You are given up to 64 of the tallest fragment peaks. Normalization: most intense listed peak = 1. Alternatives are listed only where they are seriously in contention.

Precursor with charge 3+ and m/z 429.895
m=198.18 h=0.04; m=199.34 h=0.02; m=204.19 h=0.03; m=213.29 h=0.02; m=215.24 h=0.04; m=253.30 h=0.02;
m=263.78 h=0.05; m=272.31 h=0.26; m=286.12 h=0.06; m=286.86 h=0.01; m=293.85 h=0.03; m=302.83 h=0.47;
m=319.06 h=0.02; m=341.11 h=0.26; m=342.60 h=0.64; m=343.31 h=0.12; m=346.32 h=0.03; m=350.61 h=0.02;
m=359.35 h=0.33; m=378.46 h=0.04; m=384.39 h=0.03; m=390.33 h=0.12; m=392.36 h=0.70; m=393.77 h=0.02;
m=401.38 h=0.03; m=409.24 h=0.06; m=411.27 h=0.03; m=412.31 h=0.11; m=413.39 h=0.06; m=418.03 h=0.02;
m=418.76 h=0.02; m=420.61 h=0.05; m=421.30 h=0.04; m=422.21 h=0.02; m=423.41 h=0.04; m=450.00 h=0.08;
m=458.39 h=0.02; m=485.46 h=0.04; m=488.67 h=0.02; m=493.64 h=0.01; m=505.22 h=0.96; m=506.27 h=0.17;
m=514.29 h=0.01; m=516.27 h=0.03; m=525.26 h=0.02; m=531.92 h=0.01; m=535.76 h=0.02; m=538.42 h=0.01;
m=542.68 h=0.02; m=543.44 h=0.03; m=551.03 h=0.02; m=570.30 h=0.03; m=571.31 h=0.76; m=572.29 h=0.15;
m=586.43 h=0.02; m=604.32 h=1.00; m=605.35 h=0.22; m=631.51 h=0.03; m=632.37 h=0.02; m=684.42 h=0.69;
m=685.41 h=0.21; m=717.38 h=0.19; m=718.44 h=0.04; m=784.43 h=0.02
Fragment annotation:
mz,ion
204.19,y2+
253.30,y5++
272.31,b2+
302.83,y6++
342.60,b5++
359.35,y7++
390.33,y4+
392.36,b6++
450.00,b7++
485.46,b8++
505.22,y5+
506.27,y5+ M+1
571.31,b4+ or b10++
604.32,y6+
605.35,y6+ M+1
684.42,b5+
685.41,b5+ M+1
717.38,y7+
718.44,y7+ M+1
Candidate: RDWLLVDADGK
Confidence in the match: 99%
Modified residues: none
Chemical formula: C57H90N16O18
Monoisotopic mass: 1286.6619 Da

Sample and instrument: Organisms in this study: Bathymodiolus thermophilus and Bathymodiolus azoricus. Sample details: material: gill tissue. The proteins underwent trypsin digestion. Low-resolution MS/MS; allow 0.5 m/z on fragment masses.